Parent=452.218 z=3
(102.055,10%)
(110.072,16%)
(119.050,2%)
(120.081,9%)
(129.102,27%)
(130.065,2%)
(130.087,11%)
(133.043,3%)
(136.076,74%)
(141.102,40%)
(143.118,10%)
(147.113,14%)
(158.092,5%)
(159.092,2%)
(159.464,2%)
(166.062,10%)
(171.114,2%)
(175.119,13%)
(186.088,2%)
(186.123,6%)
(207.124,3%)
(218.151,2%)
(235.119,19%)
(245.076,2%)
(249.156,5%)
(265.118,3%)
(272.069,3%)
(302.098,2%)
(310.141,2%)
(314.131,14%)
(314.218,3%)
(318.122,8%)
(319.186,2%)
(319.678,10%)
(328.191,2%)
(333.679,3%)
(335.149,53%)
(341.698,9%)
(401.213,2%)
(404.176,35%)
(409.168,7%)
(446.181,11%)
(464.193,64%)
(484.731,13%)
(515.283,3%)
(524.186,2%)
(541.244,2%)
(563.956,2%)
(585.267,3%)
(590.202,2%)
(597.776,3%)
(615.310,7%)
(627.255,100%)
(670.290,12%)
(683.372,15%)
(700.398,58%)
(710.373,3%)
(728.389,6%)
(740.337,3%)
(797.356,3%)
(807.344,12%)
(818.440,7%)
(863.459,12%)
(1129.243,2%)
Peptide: [Carbamidomethyl]-KKDEGLYEC[Carbamidomethyl]R (about even, 45%); or K[Carbamidomethyl]KDEGLYEC[Carbamidomethyl]R (about even, 40%)
From protein: V-set and transmembrane domain-containing protein 2A (VSTM2A, Q8TAG5)
Organism: Homo sapiens
Neutral mass: 1353.632 Da
Ions assigned, assuming the first: {"immonium E": 102.06, "immonium C(cam)": 133.04, "immonium Y": 136.08, "int. GL-CO": 143.12, "y1-NH3": 158.09, "int. GL": 171.11, "y1": 175.12, "b1": 186.12, "int. DE": 245.08, "int. DEG": 302.10, "y4 2+": 314.13, "b2": 314.22, "y2-NH3": 318.12, "y2": 335.15, "y3-H2O": 446.18, "y3": 464.19, "y9 2+": 585.27, "b5": 615.31, "y4": 627.26, "a6": 700.40, "b6": 728.39, "y5": 740.34, "y6": 797.36}

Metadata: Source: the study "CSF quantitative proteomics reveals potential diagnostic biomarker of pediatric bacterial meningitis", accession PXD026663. Organism: Homo sapiens. Sample details: material: cerebrospinal fluid. The protease here was trypsin. Run on Q Exactive. These are deconvoluted peaks, so an ion of higher charge, the precursor included, can appear at its 1+ m/z.